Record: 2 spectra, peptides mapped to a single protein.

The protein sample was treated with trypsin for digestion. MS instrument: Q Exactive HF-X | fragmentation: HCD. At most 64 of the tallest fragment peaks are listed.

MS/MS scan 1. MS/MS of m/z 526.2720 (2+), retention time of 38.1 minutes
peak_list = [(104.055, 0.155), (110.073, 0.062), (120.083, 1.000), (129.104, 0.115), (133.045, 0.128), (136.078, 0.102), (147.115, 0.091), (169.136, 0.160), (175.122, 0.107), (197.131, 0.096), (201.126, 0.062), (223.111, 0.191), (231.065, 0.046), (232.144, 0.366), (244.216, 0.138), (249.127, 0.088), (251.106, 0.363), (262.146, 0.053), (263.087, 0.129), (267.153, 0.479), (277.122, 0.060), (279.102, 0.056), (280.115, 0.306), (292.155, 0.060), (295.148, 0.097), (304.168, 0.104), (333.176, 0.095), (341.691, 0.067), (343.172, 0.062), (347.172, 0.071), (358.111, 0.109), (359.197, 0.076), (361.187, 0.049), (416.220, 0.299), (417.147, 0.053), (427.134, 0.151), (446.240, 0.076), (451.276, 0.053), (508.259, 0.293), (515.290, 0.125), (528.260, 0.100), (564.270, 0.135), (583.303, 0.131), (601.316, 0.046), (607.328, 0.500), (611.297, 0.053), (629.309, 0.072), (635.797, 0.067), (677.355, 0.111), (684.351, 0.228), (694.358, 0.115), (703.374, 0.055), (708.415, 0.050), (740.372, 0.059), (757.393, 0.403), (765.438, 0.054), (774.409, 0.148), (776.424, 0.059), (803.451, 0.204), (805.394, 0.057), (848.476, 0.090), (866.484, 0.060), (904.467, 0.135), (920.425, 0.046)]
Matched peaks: 120.083: imm F | 129.104: y1-H2O | 147.115: y1 | 262.146: y2 | 267.153: a2 | 295.148: b2 | 359.197: y3 | 416.220: y4 | 515.290: y5 | 740.372: y7-NH3 | 757.393: y7 | 904.467: y8
Top hit: FFNQVGPDK (99%)
Likely interfering peptide: C(+57.02)FDDENITHVDGR, charge 3, m/z 526.57; its peaks: 175.122: y1 | 232.144: y2 | 347.172: y3 | 446.240: y4 | 583.303: y5 | 684.351: y6

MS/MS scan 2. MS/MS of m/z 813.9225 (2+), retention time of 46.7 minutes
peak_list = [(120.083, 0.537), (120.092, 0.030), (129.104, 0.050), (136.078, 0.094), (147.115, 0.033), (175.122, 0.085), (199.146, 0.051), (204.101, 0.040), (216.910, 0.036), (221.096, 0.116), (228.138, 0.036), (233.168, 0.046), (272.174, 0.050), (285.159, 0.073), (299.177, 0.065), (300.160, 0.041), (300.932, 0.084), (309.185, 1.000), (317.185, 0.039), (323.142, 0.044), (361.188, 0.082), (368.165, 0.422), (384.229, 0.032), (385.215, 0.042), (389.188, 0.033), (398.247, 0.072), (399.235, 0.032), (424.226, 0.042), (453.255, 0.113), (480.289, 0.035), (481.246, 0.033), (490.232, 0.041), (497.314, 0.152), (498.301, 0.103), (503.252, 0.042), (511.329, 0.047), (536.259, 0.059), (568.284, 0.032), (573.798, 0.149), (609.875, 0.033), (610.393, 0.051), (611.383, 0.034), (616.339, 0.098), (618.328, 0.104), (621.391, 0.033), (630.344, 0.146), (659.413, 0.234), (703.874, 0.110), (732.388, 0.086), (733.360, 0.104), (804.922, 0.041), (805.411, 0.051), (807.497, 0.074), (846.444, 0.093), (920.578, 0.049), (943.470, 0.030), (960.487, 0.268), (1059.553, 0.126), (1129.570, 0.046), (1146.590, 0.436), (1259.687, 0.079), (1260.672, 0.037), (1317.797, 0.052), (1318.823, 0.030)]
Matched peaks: 120.083: imm F | 136.078: imm Y | 175.122: y1 | 221.096: b2 | 228.138: int. NL | 361.188: y3 | 368.165: b3 | 453.255: a4 | 481.246: b4 | 490.232: y4 | 568.284: b5 | 573.798: y10²⁺ | 618.328: y5 | 630.344: y11²⁺ | 703.874: y12²⁺ | 732.388: y13²⁺ | 733.360: y6 | 804.922: parent-H2O²⁺ | 805.411: parent-NH3²⁺ | 846.444: y7 | 960.487: y8 | 1059.553: y9 | 1129.570: y10-NH3 | 1146.590: y10 | 1259.687: y11
Top hit: YGFISVNLDKEGER (99%)

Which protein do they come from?
Glycoside hydrolase family 1 protein (RAK27_00820, A0AAW9JNN0, Carnobacterium maltaromaticum).

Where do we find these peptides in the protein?
FFNQVGPDK (46-54), YGFISVNLDKEGER (432-445).

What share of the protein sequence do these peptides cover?
Covered residues: 23/465 (5%).